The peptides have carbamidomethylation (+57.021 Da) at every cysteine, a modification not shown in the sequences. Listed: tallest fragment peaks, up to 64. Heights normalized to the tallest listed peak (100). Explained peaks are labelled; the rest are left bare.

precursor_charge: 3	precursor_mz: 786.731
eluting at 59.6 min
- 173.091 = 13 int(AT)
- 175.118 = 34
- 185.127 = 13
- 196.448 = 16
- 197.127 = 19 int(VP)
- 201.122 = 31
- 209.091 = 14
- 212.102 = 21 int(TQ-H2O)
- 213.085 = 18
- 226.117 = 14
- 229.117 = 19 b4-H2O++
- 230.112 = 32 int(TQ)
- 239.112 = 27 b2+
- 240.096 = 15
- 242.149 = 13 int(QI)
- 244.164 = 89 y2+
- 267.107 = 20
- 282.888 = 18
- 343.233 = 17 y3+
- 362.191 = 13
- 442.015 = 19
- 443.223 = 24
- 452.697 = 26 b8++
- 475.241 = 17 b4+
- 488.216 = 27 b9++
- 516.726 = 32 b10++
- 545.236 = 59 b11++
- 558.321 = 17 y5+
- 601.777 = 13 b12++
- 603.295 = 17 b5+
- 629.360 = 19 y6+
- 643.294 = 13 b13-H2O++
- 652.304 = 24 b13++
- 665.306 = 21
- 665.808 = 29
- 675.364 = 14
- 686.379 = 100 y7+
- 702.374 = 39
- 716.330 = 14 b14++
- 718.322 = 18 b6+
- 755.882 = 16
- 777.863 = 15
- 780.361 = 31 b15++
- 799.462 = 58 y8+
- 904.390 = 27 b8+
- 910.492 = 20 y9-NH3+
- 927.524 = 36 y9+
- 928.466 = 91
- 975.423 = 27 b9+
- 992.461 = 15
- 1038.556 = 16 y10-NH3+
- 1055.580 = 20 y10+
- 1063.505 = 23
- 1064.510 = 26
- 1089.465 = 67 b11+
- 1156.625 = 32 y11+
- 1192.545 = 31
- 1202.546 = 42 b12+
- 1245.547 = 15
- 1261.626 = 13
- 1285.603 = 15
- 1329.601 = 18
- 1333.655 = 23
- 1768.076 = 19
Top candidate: HTHVQDGEAGGITQQIGATNVPK (0.99)
Modified residues: none | Chemical formula: C99H160N32O35 | Theoretical neutral mass: 2357.1724 Da | Intensity explained: 60% | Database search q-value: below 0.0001 | Neutral mass: 2357.171 Da | Stretches of unproven order: H1-T2, H3-V4, G7-E8, T19-N20, P22-K23

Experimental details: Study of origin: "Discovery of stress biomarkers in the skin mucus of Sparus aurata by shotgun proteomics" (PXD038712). Organism of origin: Sparus aurata. Conditions of this sample: material: skin mucus; treatment: hypoxia. Digested with trypsin. Instrument = Q Exactive.